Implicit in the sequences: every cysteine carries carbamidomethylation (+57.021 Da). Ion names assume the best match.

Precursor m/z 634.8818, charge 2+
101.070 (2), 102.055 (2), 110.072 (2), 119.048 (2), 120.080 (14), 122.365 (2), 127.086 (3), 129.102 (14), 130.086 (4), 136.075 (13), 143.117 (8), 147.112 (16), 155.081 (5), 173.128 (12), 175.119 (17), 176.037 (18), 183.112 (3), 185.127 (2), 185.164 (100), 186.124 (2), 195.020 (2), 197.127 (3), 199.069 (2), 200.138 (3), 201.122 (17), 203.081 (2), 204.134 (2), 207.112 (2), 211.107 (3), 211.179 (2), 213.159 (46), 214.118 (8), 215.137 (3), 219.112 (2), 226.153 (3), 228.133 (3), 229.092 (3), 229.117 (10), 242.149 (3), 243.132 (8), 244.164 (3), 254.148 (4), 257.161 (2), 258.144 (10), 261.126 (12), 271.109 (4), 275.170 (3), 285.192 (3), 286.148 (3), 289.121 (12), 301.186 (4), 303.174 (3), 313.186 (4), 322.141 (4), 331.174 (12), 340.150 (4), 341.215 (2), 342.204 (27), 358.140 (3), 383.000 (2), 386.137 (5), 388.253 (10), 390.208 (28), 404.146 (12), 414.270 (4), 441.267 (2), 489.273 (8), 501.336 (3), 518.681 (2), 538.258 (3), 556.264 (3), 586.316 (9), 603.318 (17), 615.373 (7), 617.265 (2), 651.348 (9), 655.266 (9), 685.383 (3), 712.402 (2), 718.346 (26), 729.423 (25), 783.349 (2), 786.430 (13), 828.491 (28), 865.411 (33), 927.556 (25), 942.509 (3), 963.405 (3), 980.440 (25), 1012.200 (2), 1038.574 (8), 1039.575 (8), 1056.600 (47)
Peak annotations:
* 147.112 = y1 +K
* 275.170 = y2 +Q
* 388.253 = y3 +L
* 501.336 = y4 +L
* 615.373 = y5 +N
* 729.423 = y6 +N
* 828.491 = y7 +V
* 927.556 = y8 +V
* 1056.600 = y9 +E
* 213.159 = b2 +VI
* 342.204 = b3 +E
* 441.267 = b4 +V
* 129.102 = y1-H2O
* 130.086 = y1-NH3
* 257.161 = y2-H2O
* 258.144 = y2-NH3
* 712.402 = y6-NH3
* 1039.575 = y9-NH3
* 185.164 = a2
* 186.124 = internal-VN-CO
* 200.138 = internal-NL-CO
* 201.122 = internal-EV-CO
* 211.107 = internal-EV-H2O
* 214.118 = internal-VN
* 215.137 = internal-IE-CO
* 228.133 = internal-NL
* 229.092 = internal-NN
* 229.117 = internal-EV
* 242.149 = internal-LQ
* 243.132 = internal-IE
* 313.186 = internal-VVN
* 341.215 = internal-NLL
* 101.070 = imm Q
* 102.055 = imm E
Candidate sequences: {"VIEVVNNLLQK": "99%"}
Chemical formula: C57H101N15O17 | Calculated mass: 1267.7500 Da | Precursor error: -0.7 ppm | Share of listed intensity explained: 52% | Protein's organism: Dictyostelium discoideum | Precursor neutral mass: 1267.749 Da | Stretches of unproven order: V1-I2

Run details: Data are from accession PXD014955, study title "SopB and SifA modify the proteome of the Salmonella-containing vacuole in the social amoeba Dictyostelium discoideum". The study's record names Dictyostelium discoideum and Salmonella enterica subsp. enterica serovar Typhimurium str. 14028S. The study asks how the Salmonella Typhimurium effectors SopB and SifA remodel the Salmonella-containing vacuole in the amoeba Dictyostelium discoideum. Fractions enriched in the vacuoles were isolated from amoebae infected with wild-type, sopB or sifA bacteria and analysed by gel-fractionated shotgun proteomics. Sample conditions: fraction: gel slice 4. The digesting enzyme was trypsin. The spectra come from Q Exactive, and fragmentation was by HCD.